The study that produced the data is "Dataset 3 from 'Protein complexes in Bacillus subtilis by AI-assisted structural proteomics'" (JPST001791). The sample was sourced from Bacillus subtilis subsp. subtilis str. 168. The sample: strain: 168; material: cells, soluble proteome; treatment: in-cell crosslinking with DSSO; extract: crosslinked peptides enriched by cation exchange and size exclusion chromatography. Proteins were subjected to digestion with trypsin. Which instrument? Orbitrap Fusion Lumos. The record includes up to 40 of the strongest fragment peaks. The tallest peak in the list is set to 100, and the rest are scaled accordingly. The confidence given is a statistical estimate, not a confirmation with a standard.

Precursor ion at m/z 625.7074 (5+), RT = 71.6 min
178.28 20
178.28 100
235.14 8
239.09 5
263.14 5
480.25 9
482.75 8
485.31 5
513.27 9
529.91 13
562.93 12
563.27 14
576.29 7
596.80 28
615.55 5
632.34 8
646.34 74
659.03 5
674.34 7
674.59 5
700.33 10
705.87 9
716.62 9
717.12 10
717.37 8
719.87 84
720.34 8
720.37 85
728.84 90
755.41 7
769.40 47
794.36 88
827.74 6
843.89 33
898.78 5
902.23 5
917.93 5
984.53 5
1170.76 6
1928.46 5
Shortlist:
  KQDIIDHNIDVFVMGDDWEGKFDFLK, probability 0.90
PTMs: none; Mass error: -0.2 ppm; Intensity explained: 70%; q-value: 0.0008; Source protein: Glycerol-3-phosphate cytidylyltransferase (tagD, P27623); Taxon: Bacillus subtilis; Precursor neutral mass: 3123.501 Da; Order not shown by the fragments: K1-N8, I9-D10, D16-K26
Fragment matches: 480.25 (b_12+++), 482.75 (b_8++), 513.27 (b_13+++), 529.91 (y_13+++), 562.93 (y_14+++), 563.27 (y_14+++ M+1), 576.29 (y_9-H2O++), 596.80 (b_10++), 646.34 (b_11++), 700.33 (y_11++), 719.87 (b_12++), 720.37 (b_12++ M+1), 728.84 (y_12++), 769.40 (b_13++), 794.36 (y_13++), 843.89 (y_14++)